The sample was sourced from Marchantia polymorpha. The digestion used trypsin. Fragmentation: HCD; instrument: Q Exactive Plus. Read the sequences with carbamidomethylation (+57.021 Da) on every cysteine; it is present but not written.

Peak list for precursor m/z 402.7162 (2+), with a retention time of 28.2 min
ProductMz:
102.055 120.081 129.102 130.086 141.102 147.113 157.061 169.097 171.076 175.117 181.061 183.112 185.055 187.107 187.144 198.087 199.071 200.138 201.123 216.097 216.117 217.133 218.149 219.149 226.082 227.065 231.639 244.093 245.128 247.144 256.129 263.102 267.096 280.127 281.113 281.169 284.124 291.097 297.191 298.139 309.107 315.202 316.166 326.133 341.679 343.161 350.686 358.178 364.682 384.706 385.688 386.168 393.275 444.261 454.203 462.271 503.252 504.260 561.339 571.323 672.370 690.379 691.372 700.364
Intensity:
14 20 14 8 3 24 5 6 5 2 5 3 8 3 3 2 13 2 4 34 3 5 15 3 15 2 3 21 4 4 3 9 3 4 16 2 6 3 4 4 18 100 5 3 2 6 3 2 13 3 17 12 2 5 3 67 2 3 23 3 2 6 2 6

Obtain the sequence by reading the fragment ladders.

The precursor's neutral mass is 803.418 Da, given m/z 402.7162 and charge 2+.

y series | from C-terminus | start H2O + H+ (19.018):
y1 147.113: +128.095 = K
y2 218.149: +71.036 = A
y3 315.202: +97.053 = P
y4 462.271: +147.069 = F
y5 561.339: +99.068 = V
y6 690.379: +129.040 = E
From the last y ion up to MH+: 114.05 = N

Reading the b ions from the N-terminus, with a proton (1.007) as the start:
b2 244.093: +243.086 = maybe D + Q, or E + N, or G + W; order not shown
b3 343.161: +99.068 = V

So the match is NEVFPAK, and its mass works out to 803.418 Da.

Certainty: 99%
Explained peaks: 102.055 [immonium E], 120.081 [immonium F], 129.102 [y1-H2O], 130.086 [y1-NH3], 141.102 [PA-CO internal], 147.113 [y1], 169.097 [PA internal], 200.138 [y2-H2O], 201.123 [y2-NH3], 216.097 [a2], 217.133 [FP-CO internal], 218.149 [y2], 219.149 [VF-CO internal], 226.082 [b2-H2O], 227.065 [b2-NH3], 231.639 [y4++], 244.093 [b2], 245.128 [FP internal], 247.144 [VF internal], 281.169 [y5++], 297.191 [y3-H2O], 315.202 [y3], 316.166 [FPA internal], 326.133 [b3-NH3], 343.161 [b3], 444.261 [y4-H2O], 462.271 [y4], 561.339 [y5], 672.370 [y6-H2O], 690.379 [y6]